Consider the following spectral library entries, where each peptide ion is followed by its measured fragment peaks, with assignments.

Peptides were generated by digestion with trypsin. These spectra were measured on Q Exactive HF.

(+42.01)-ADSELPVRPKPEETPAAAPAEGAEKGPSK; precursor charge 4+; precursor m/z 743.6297
126.055;9 | 129.102;66 [y1-H2O] | 130.087;15 [y1-NH3] | 136.076;26 |
138.055;12 | 141.103;63 [internal PA-CO] | 147.113;18 [y1] | 155.082;12 [internal GP] |
169.097;87 [internal PA] | 169.134;10 [internal PV-CO] | 185.056;15 [internal DS-H2O] | 185.092;12 [internal PS] |
186.124;10 [internal KG] | 197.129;11 [internal PV] | 199.071;38 [internal SE-H2O] | 199.107;12 [internal TP] |
203.067;11 [internal DS] | 207.113;13 | 215.139;11 | 217.082;22 [internal SE] |
226.120;14 | 227.102;9 [internal PE] | 229.082;39 [b2] | 234.146;14 [y2] |
240.134;49 [internal PAA] | 283.177;12 [internal KGP] | 288.119;18 [a3] | 298.104;75 [b3-H2O] |
298.140;36 [internal PAE] | 311.172;21 [internal PAAA] | 314.099;22 [internal DSE-H2O] | 316.114;37 [b3] |
331.198;14 [y3] | 332.109;19 [internal DSE] | 353.231;11 [internal PVR] | 356.146;11 [internal PEE] |
388.218;56 [y4] | 427.146;100 [b4-H2O] | 427.202;9 | 445.156;83 [b4] |
457.194;13 [internal PEET] | 487.252;11 [y10^2] | 516.316;43 [y5] | 535.779;46 [y11^2] |
555.243;14 [internal PAEGAE] | 558.243;23 [b5] | 571.294;9 [y12^2] | 604.332;12 |
645.353;20 [y6] | 673.368;9 | 683.341;17 | 716.396;12 [y7] |
717.405;12 | 773.414;68 [y8] | 787.413;9 | 884.447;19 [y9-H2O] |
902.457;62 [y9] | 910.458;19 [b8] | 973.493;58 [y10] | 1034.562;27 |
1070.548;98 [y11] | 1202.659;11 | 1273.688;19 | 1344.726;31
ID confidence: 99%